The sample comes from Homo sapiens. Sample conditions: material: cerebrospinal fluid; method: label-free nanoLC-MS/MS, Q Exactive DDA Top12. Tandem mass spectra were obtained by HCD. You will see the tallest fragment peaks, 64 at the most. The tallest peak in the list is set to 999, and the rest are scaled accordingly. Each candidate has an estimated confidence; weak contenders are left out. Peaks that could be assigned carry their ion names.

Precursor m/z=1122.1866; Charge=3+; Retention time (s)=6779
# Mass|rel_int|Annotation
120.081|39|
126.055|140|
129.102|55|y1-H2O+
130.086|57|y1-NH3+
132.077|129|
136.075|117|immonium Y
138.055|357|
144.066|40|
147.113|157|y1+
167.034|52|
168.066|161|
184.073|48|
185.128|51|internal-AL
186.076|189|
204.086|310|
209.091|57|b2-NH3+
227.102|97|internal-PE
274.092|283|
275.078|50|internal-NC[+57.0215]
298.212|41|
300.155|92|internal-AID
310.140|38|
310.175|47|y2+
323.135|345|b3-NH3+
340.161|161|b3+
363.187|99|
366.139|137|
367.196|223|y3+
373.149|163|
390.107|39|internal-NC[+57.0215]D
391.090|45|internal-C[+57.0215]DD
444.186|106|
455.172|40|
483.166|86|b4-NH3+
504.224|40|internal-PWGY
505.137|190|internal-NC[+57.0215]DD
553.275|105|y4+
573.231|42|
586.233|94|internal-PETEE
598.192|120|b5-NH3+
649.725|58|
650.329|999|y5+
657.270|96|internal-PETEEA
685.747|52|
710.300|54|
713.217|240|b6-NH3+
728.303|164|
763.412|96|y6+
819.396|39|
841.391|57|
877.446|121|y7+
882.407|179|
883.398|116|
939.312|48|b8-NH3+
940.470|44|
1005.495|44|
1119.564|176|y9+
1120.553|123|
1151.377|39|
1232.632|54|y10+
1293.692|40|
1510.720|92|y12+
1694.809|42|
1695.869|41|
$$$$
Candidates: {"QPNC[+57.0215]DDPETEEAALVAIDYINQNLPWGYK as its M+1 isotope": 0.75, "Q[+0.9840]PNC[+57.0215]DDPETEEAALVAIDYINQNLPWGYK": 0.15}
The 1 Da shift has two readings: isotope or deamidation.
Protein's organism: Homo sapiens | Measured neutral mass: 3363.538 Da (M+1 peak)